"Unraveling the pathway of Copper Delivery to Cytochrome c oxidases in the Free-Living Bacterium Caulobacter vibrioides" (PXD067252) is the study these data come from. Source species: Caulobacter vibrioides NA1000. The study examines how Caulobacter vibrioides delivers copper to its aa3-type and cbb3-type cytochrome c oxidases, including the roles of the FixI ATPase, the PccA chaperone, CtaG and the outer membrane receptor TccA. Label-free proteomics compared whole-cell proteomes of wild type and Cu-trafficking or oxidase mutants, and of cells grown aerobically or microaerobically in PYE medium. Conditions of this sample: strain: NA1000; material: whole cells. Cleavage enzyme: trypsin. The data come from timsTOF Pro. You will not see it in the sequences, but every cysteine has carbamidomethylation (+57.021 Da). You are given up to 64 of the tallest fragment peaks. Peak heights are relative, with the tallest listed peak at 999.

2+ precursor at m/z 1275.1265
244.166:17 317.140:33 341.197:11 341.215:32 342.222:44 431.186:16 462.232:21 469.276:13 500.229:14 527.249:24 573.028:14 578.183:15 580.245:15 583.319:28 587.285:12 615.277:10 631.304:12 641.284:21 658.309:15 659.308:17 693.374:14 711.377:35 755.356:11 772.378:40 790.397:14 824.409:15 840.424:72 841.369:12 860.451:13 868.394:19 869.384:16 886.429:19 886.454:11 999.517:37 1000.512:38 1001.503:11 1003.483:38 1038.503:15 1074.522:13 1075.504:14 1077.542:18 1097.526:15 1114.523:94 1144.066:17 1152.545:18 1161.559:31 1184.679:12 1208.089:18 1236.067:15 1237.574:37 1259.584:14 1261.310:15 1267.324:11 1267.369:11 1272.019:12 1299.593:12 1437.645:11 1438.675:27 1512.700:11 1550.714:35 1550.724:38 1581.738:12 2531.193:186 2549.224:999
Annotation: y2 = 244.166 | y3 = 341.215 | y4 = 469.276 | y5 = 583.319 | y6 = 711.377 | y7 = 840.424 | y8 = 1003.483 | y9 = 1074.522 | y10 = 1237.574 | y13 = 1550.724 | b6 = 659.308 | b7 = 772.378 | b8 = 886.429 | b9 = 999.517 | y20-NH3++ = 1152.545 | b5-H2O = 527.249 | b6-H2O = 641.284 | b7-NH3 = 755.356 | a6 = 631.304 | precursor = 2549.224 | internal-QTSN = 431.186 | b9 iso1 = 1000.512
First choice: DIQTSNLNLNAQYAYEQNQPPK
Estimated probability: 90%
Modifications: none; Intensity explained: 63%; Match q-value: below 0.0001; Protein match: SIMPL family protein (CCNA_02378, A0A0H3CAI1); Protein positions: 98-119; Taxon: Caulobacter vibrioides; Stretches of unproven order: D1-N6, N10-Q12, P21-K22